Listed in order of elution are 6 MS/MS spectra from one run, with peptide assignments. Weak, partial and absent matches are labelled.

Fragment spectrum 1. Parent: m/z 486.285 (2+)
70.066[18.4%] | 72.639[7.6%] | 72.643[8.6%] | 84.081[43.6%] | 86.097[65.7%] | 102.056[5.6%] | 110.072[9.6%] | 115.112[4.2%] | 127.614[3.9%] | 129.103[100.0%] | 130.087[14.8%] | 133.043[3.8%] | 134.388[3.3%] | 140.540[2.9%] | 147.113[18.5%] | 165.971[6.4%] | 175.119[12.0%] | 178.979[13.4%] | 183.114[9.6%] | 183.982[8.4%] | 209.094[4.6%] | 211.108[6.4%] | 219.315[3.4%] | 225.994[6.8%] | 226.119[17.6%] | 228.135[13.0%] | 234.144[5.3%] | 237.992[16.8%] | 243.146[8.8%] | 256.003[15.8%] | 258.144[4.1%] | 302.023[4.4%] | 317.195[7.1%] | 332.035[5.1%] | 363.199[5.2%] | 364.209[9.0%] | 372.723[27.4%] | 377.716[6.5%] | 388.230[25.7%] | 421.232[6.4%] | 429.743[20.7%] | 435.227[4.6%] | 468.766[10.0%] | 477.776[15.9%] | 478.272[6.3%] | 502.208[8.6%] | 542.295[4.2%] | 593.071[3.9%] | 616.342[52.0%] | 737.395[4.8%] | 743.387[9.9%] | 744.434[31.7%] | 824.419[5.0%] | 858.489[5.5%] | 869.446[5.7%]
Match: LNKEVAAAR
Confidence in the match: 95%
Mods: none
Theoretical neutral mass: 970.5560 Da
Species: Drosophila melanogaster
Neutral mass: 970.555 Da
Ion assignments: 175.12 = y1 +R, 317.20 = y3 +AA, 388.23 = y4 +A, 616.34 = y6 +EV, 744.43 = y7 +K, 372.72 = y7²⁺, 429.74 = y8²⁺ +N, 228.14 = b2 +LN, 364.21 = y7-NH3²⁺, 421.23 = y8-NH3²⁺, 211.11 = b2-NH3, 477.78 = precursor-NH3²⁺, 84.08 = immonium K-NH3, 86.10 = immonium L/I, 102.06 = immonium E

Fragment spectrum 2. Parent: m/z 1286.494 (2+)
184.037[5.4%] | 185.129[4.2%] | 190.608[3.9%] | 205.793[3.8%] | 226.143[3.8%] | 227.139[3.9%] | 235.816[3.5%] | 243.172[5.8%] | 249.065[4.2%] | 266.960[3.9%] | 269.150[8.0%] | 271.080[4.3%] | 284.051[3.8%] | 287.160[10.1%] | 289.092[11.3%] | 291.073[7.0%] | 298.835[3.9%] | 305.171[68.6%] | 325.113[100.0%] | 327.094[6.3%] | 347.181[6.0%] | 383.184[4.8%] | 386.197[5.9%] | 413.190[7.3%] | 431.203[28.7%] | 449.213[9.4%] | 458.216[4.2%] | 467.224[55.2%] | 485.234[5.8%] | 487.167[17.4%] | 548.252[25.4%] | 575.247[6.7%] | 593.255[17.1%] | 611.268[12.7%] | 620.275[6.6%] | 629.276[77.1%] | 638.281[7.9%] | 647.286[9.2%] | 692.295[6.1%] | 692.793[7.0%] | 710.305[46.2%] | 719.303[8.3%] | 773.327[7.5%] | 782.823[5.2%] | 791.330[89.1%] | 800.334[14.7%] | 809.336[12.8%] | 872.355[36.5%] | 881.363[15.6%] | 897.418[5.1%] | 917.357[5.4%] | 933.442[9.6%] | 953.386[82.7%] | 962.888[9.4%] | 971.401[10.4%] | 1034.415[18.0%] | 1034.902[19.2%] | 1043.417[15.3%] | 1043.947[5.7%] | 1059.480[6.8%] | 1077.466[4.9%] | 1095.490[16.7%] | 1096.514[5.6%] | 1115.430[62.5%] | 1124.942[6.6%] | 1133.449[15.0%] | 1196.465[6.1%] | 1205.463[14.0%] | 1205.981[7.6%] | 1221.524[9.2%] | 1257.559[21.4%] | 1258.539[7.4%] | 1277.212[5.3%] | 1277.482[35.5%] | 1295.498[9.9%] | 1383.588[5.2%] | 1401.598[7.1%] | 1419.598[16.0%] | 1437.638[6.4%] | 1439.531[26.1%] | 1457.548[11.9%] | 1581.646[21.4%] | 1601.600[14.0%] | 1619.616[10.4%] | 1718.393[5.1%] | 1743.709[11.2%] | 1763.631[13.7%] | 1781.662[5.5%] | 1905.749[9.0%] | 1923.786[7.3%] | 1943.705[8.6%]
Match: unknown
Neutral mass: 2570.973 Da

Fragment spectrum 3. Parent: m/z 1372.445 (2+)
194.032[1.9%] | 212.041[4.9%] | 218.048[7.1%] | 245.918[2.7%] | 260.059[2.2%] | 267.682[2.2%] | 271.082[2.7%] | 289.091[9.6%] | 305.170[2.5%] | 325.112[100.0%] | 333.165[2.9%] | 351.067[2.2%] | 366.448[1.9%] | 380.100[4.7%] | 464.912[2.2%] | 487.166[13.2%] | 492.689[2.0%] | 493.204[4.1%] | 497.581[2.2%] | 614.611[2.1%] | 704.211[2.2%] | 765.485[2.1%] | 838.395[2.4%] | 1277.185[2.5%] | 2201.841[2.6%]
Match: no reliable match
Neutral mass: 2742.875 Da

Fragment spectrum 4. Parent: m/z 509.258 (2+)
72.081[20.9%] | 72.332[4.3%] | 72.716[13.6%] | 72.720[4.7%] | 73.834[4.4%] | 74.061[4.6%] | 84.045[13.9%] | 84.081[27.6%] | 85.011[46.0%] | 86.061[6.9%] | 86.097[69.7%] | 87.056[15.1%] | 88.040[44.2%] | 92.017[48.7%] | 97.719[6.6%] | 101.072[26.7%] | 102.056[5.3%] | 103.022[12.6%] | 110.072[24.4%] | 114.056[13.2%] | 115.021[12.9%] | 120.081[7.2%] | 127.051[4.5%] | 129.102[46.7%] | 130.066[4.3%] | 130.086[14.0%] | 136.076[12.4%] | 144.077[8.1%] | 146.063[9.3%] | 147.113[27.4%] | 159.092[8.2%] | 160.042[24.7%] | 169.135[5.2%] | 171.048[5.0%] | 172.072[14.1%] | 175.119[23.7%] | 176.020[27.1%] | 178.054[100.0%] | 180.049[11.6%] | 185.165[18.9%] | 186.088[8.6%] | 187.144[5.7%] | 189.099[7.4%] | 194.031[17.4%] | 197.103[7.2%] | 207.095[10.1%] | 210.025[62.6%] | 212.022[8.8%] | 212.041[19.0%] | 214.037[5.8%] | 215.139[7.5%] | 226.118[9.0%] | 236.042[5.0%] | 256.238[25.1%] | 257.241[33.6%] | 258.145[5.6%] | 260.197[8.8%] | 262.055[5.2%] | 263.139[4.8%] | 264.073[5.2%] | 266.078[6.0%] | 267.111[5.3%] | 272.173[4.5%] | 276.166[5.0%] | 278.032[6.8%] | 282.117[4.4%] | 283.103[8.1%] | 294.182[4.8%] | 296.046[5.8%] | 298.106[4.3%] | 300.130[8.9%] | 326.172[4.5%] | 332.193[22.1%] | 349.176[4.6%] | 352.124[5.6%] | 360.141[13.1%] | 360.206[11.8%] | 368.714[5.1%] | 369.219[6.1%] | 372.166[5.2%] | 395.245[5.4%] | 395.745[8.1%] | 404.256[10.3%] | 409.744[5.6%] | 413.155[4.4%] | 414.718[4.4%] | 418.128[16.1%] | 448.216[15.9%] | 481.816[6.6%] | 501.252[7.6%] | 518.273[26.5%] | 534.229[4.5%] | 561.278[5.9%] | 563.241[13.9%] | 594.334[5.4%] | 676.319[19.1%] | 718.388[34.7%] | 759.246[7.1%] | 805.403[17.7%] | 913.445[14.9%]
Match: NGQSIWGQK
Confidence in the match: 75%
Neutral mass: 1016.501 Da
Ion assignments: 147.11 = y1 +K, 332.19 = y3 +GQ, 518.27 = y4 +W, 718.39 = y6 +SI, 172.07 = b2 +NG, 300.13 = b3 +Q, 129.10 = y1-H2O, 130.09 = y1-NH3, 258.15 = y2-NH3, 414.72 = y7-H2O²⁺, 282.12 = b3-H2O, 283.10 = b3-NH3, 87.06 = a1, 144.08 = a2, 84.05 = immonium Q-NH3, 84.08 = immonium K-NH3, 86.10 = immonium L/I, 101.07 = immonium Q, 159.09 = immonium W

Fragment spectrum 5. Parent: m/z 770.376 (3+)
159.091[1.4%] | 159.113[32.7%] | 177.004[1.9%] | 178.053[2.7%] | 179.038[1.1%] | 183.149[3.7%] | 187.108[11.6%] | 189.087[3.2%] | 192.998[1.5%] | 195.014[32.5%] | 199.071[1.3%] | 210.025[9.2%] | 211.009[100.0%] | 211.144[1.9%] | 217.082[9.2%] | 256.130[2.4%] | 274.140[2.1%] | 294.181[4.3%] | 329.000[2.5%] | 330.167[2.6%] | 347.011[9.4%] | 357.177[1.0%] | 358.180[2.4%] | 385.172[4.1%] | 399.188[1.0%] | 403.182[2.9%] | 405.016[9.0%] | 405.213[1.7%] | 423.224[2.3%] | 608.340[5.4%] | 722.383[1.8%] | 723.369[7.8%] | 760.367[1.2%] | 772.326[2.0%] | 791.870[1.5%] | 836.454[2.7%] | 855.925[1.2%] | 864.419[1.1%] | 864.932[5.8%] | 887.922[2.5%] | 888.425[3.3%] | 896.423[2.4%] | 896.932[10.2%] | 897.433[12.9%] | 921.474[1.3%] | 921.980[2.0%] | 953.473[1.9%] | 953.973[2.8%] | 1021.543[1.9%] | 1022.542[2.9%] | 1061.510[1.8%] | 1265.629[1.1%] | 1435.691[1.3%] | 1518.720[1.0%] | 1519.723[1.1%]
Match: ESVYDAAGQHTFLVPVDEGFK
Confidence in the match: 40%
Neutral mass: 2308.106 Da
Ion assignments: 294.18 = y2 +FK, 217.08 = b2 +ES, 1518.72 = b14, 199.07 = b2-H2O, 189.09 = a2, 1519.72 = b14+i

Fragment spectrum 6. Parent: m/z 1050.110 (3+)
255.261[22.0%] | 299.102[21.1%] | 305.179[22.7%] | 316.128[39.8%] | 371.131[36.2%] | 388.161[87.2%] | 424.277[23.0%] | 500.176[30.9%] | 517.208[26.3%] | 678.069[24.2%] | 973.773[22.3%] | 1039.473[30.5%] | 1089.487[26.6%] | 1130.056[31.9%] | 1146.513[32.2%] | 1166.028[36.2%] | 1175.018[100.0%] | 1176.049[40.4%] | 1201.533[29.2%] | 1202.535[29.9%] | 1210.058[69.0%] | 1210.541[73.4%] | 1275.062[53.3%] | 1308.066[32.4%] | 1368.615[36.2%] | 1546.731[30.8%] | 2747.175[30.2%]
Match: none found
Neutral mass: 3147.308 Da

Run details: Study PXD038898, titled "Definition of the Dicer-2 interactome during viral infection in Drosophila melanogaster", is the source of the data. Species: Drosophila melanogaster. Conditions of this sample: material: whole adult flies; extract: anti-GFP immunoprecipitate. Peptides were generated by digestion with trypsin. The instrument used was Q Exactive.